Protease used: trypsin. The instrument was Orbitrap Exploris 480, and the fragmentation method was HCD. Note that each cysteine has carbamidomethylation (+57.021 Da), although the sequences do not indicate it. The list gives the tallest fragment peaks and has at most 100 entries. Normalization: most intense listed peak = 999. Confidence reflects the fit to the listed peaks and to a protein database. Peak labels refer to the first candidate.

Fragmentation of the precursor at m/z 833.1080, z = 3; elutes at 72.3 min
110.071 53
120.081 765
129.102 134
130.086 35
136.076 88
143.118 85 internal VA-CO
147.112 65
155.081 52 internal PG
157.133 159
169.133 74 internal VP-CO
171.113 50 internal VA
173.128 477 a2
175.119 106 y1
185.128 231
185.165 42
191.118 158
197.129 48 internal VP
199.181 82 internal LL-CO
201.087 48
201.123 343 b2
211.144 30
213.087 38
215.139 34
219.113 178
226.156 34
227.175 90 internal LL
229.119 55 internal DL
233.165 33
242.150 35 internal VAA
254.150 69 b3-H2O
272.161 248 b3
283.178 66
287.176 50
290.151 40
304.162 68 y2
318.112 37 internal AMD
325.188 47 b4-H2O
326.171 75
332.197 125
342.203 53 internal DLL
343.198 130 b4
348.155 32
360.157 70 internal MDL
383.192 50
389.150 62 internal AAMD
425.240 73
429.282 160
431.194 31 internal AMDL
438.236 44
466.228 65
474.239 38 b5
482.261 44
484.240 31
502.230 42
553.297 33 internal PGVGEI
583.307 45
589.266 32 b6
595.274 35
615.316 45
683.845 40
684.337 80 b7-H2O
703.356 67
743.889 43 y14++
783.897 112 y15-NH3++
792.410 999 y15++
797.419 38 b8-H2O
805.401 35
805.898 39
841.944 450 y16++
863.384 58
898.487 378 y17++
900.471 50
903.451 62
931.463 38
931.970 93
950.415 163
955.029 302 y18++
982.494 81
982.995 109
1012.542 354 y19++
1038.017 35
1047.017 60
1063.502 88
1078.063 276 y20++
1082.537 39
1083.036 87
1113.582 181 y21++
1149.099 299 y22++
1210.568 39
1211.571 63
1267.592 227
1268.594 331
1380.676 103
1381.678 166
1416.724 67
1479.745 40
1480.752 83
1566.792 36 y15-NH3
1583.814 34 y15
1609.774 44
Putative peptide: TVAAMDLLVPGVGEIIGGSQREER (90%)
PTMs: none; Error: +0.6 ppm; Intensity explained: 52%; Backbone bonds with an ion: 11 of 23; Taxon: Dehalobacter restrictus; Measured neutral mass: 2496.302 Da
Probable second peptide in the scan: LAFAETGPVEVIGFLSCGGCPGKK, 3+, precursor 832.09. Ions: y1 147.112, b2 185.128, b3 332.197, y4 429.282, y7 703.356, y8 863.384, y9 950.415, y10 1063.502, y11 1210.568, y12 1267.592, y13 1380.676, y14 1479.745